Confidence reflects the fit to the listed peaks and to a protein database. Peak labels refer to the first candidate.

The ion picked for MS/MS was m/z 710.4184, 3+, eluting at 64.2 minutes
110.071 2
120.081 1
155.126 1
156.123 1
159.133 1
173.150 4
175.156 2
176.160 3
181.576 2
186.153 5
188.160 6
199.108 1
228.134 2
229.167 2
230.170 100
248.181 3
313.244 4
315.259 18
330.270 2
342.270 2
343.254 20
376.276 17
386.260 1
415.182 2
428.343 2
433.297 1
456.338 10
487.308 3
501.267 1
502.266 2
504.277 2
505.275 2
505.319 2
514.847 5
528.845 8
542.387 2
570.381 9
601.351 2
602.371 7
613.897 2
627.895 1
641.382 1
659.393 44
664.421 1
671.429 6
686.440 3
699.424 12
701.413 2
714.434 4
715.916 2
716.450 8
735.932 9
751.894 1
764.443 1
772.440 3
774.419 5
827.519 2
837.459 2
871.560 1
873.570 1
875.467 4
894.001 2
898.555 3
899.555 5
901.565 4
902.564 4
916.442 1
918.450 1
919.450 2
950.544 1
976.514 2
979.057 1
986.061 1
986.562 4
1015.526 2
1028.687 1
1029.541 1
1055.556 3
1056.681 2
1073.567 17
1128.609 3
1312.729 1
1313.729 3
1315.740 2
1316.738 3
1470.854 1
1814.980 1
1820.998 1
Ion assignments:
199.108	int PT
228.134	int LN
230.170	whole tag
315.259	a1
343.254	b1
376.276	y1
415.182	int PTTD
428.343	a2
456.338	b2
487.308	y2-H2O
505.319	y2
528.845	b5 2+
542.387	a3
570.381	b3
601.351	int NEK(+229.16)
602.371	y3
627.895	b7 2+
641.382	y4-H2O
659.393	y4
671.429	a4
699.424	b4
714.434	int LNEK(+229.16)
715.916	y9 2+
735.932	b9 2+
764.443	b10 2+
774.419	y5
837.459	y11 2+
875.467	y6
894.001	y12 2+
976.514	y7
1028.687	a5
1055.556	y8-H2O
1056.681	b5
1073.567	y8
1470.854	b9
Candidate sequences:
* (+229.16)-ILNEK(+229.16)PTTDGPEK(+229.16) (0.99)
Modifications: a TMT 6/10/11-plex tag on the N-terminus, a TMT 6/10/11-plex tag on K5 and a TMT 6/10/11-plex tag on K13
Theoretical neutral mass: 2128.2348 Da
Error: -0.7 ppm
Matched intensity: 72%
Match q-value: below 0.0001
Protein match: STE20-like serine/threonine-protein kinase (Slk, O54988)
Residues: 380-392
Taxon: Mus musculus
Neutral mass: 2128.233 Da
Order not shown by the fragments: none

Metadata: organism=Mus musculus. Sample details: strain: C57BL/6J background; material: hippocampus; time: postnatal day 20; extract: total proteome (phospho-enrichment flow-through), high-pH reversed-phase fraction; tmt mix: 5 control and 5 Ndr1/2 double knockout hippocampi; fraction: high-pH fraction 4. Protein digestion was performed with trypsin. The instrument in this experiment was Orbitrap Eclipse; ions were fragmented by HCD.